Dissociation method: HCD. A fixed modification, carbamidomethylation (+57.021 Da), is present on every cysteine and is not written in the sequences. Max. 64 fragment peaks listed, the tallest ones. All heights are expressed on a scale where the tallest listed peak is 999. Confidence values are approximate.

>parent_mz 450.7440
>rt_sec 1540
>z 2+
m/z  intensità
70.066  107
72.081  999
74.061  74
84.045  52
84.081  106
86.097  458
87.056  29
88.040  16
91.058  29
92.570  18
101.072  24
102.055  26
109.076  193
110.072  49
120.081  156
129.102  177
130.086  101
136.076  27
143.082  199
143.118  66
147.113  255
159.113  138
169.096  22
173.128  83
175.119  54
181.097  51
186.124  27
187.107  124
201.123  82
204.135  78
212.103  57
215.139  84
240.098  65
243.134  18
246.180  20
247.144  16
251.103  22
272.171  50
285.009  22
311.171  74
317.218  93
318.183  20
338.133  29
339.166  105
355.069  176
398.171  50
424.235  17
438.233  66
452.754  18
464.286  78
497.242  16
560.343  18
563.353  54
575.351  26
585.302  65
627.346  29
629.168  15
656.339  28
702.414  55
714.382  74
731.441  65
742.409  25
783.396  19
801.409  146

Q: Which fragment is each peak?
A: imm(V) = 72.081; imm(K-NH3) = 84.081; imm(L/I) = 86.097; imm(F) = 120.081; y1-H2O+ = 129.102; y1-NH3+ = 130.086; imm(Y) = 136.076; y1+ = 147.113; a2+ = 159.113; b2-H2O+ = 169.096; y2-H2O+ = 186.124; b2+ = 187.107; y2+ = 204.135; int. SY = 251.103; y3+ = 317.218; int. FLG = 318.183; int. SSY = 338.133; int. SYF = 398.171; y4+ = 464.286; y5+ = 627.346; y6+ = 714.382; y7-H2O+ = 783.396; y7+ = 801.409

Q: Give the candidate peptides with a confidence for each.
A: VSSYFLGK (very strong)

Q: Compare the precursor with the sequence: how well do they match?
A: The computed m/z is 450.7449; the error is therefore -2.0 ppm.

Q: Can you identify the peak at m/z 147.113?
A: The m/z 147.113 peak is y1+, meaning the last residue (K), charge 1+.

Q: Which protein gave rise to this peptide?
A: Broad substrate specificity ATP-binding cassette transporter ABCG2 (ABCG2, Q9UNQ0), residues 466 to 473.

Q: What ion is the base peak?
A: The peak at m/z 72.081 is the ion imm(V), which here means the immonium ion of valine.